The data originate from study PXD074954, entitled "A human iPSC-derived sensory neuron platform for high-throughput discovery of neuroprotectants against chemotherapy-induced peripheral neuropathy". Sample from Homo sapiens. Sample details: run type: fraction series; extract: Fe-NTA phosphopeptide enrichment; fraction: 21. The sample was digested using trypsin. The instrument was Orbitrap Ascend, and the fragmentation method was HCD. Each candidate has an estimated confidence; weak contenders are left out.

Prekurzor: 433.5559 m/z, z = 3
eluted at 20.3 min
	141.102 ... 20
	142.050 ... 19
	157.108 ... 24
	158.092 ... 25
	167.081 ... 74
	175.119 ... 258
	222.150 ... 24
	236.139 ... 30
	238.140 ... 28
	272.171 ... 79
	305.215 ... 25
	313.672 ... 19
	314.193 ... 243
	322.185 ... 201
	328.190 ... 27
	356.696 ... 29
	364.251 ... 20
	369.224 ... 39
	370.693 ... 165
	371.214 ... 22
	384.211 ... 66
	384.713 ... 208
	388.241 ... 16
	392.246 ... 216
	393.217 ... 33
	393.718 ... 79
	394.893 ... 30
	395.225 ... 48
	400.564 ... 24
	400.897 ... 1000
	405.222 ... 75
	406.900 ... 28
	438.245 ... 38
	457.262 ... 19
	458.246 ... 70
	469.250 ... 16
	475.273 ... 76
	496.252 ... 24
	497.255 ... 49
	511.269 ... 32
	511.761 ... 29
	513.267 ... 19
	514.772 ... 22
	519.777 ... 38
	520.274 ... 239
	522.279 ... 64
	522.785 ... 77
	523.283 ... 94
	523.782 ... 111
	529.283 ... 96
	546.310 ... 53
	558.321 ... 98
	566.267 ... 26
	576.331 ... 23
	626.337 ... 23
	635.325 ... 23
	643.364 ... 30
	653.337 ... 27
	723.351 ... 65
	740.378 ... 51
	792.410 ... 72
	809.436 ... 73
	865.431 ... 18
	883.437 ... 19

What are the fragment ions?
175.119 (y1+ +R), 388.241 (y3+ +GR), 475.273 (y4+ +S), 238.140 (y4++), 546.310 (y5+ +A), 643.364 (y6+ +P), 322.185 (y6++), 392.246 (b1+ +(+304.21)-S), 157.108 (y1-H2O+), 158.092 (y1-NH3+), 314.193 (y2-NH3+), 371.214 (y3-NH3+), 457.262 (y4-H2O+), 458.246 (y4-NH3+), 529.283 (y5-NH3+), 626.337 (y6-NH3+), 313.672 (y6-NH3++), 356.696 (y7-H3PO4++), 809.436 (y8-H3PO4+), 405.222 (y8-H3PO4++), 558.321 (b3-H3PO4+), 364.251 (a1+), 400.897 (parent-H3PO4+++), 469.250 (PASGR internal), 305.215 (intact tag)

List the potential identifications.
(+304.21)-SPS(+79.97)PASGRR (0.99)

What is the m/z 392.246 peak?
m/z 392.246 is due to b1+, that is, the first residue (S), charge 1+.

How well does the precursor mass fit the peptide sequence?
The mass error is -0.4 ppm, as the calculated m/z is 433.5561.

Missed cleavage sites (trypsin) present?
1 altogether: after R8.